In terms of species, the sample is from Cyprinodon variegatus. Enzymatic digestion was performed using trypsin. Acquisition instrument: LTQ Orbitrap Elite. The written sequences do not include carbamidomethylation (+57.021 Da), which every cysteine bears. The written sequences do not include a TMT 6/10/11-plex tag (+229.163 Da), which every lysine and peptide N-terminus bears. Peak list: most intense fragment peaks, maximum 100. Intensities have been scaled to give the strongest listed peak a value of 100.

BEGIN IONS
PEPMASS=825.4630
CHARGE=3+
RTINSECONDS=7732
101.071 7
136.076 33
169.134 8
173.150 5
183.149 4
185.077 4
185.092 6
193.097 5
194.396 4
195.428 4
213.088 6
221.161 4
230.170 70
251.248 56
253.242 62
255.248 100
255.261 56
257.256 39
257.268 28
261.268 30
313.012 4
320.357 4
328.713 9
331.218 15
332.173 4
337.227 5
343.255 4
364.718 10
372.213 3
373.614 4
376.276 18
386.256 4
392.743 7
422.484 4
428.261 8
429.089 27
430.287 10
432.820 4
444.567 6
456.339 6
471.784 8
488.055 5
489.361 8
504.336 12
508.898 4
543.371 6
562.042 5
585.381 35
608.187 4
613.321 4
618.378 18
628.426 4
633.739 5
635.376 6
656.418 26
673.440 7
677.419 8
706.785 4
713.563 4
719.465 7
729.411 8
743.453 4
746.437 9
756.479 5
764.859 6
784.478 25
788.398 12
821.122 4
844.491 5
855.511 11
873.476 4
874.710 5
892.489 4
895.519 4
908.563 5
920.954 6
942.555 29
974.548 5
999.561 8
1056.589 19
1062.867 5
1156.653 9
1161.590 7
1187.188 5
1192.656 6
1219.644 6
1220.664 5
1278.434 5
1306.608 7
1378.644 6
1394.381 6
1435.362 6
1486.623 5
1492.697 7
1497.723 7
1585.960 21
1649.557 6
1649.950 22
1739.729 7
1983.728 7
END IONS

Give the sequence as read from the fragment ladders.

Precursor m/z 825.4630, charge 3+, neutral mass 2473.367 Da.

y ladder as read from the C-terminus, with water plus a proton (19.018) as the base:
y1 376.276: +357.258 = K(+229.16)
y2 504.336: +128.060 = Q
y3 618.378: +114.042 = N
y4 746.437: +128.059 = Q
y6 942.555: +196.118 = perhaps P + V (order unknown)
y8 1156.653: +214.098 = perhaps D + V (order unknown)
How far from the last y ion to MH+? 1317.72 = an open gap

Stepping through the b ions from the N-terminus, beginning from a proton (1.007):
b1 343.255: +342.248 = L/I with the terminal +229.16
b2 456.339: +113.084 = L/I
b3 585.381: +129.042 = E
b4 656.418: +71.037 = A
b5 784.478: +128.060 = Q
b6 855.511: +71.033 = A
b8 999.561: +144.050 = perhaps G + S (order unknown)
b9 1056.589: +57.028 = G
b10 1219.644: +163.055 = Y

Between the cleavages of b 1219.644 and y 1156.653, by the precursor mass: 99.08 = V

Partial sequence: LLEAQA[144.050]GYV[214.098][196.118]QNQK. Any L could be I.

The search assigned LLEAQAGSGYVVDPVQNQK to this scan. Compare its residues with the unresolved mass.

- GS: calculated 144.053, observed 144.050
- VD: calculated 214.095, observed 214.098
- PV: calculated 196.121, observed 196.118
Its calculated mass is 2473.358 Da, and the precursor gives 2473.367.

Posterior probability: 99%
Labelled peaks:
ion	m/z
y1	376.28
y2	504.34
y3	618.38
y4	746.44
y6	942.56
y6^2	471.78
y8	1156.65
b1	343.26
b2	456.34
b3	585.38
b4	656.42
b5	784.48
b6	855.51
b8	999.56
b9	1056.59
b10	1219.64
y4-17	729.41
a4	628.43
a5	756.48
immonium Q	101.07
immonium Y	136.08
intact tag	230.17